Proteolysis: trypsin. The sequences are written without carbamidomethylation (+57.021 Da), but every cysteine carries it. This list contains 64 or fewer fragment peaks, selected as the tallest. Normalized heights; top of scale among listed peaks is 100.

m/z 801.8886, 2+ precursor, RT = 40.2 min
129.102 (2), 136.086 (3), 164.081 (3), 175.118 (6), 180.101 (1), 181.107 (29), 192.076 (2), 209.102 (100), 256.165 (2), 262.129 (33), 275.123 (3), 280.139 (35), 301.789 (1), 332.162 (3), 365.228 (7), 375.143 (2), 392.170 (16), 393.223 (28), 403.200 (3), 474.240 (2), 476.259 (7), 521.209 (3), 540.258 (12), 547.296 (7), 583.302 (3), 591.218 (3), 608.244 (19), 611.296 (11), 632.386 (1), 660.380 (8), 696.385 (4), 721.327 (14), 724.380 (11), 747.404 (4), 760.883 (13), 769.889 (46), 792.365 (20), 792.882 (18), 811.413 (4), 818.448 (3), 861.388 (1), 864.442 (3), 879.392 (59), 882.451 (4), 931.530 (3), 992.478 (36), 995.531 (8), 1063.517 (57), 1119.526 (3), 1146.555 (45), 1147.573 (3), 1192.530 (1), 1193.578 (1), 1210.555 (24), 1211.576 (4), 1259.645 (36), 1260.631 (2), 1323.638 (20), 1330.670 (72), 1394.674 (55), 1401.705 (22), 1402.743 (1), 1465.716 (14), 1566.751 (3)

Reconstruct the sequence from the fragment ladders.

The precursor ion (m/z 801.8886, charge 2+) has a neutral mass of 1601.763 Da.

y ladder (C-terminus first), start = water + proton (19.018):
y1 175.118: +156.100 = R
y3 392.170: +217.052 = a gap that could be C(+57.02) + G
y4 521.209: +129.039 = E
y5 608.244: +87.035 = S
y6 721.327: +113.083 = L/I
y7 792.365: +71.038 = A
y8 879.392: +87.027 = S
y9 992.478: +113.086 = L/I
y10 1063.517: +71.039 = A
y11 1210.555: +147.038 = M(+15.99)
y12 1323.638: +113.083 = L/I
y13 1394.674: +71.036 = A
y14 1465.716: +71.042 = A
The last y ion falls 137.05 short of MH+, which corresponds to H

b ladder from the N-terminus, baseline proton = 1.007:
b2 209.102: +208.095 = a gap that could be A + H
b3 280.139: +71.037 = A
b4 393.223: +113.084 = L/I
b5 540.258: +147.035 = M(+15.99)
b6 611.296: +71.038 = A
b7 724.380: +113.084 = L/I
b8 811.413: +87.033 = S
b9 882.451: +71.038 = A
b10 995.531: +113.080 = L/I

The steps fix HAALM(ox)ALSALSE{217.052}R, where a mass stands for residues that they leave open. L = Leu or Ile.

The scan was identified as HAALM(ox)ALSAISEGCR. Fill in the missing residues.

GC(cam) weighs 217.052, for the gap of 217.052.
Peptide mass: 1601.765 Da (calculated).

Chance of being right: 99%
Matched peaks:
- b2, 209.10
- y13-CH4SO, 1330.67
- y8, 879.39
- y10, 1063.52
- y13, 1394.67
- parent-CH4SO^2, 769.89
- y11-CH4SO, 1146.56
- y9, 992.48
- y12-CH4SO, 1259.65
- b3, 280.14
- b3-H2O, 262.13
- a2, 181.11
- b4, 393.22
- y11, 1210.56
- y14-CH4SO, 1401.71
- y12, 1323.64
- y7, 792.37
- y5, 608.24
- parent-H2O^2, 792.88
- y3, 392.17
- y14, 1465.72
- y6, 721.33
- b5, 540.26
- b7, 724.38
- b6, 611.30
- b10, 995.53
- b7-CH4SO, 660.38
- a4, 365.23
- b5-CH4SO, 476.26
- b6-CH4SO, 547.30
- y1, 175.12
- b9, 882.45
- a7, 696.39
- b8, 811.41
- y4, 521.21
- a6, 583.30
- internal-ALM(ox), 332.16
- b10-CH4SO, 931.53
- y5-NH3, 591.22
- internal-AALM(ox), 403.20
- b9-CH4SO, 818.45
- b9-H2O, 864.44
- y3-NH3, 375.14
- internal-AAL, 256.17
- y8-H2O, 861.39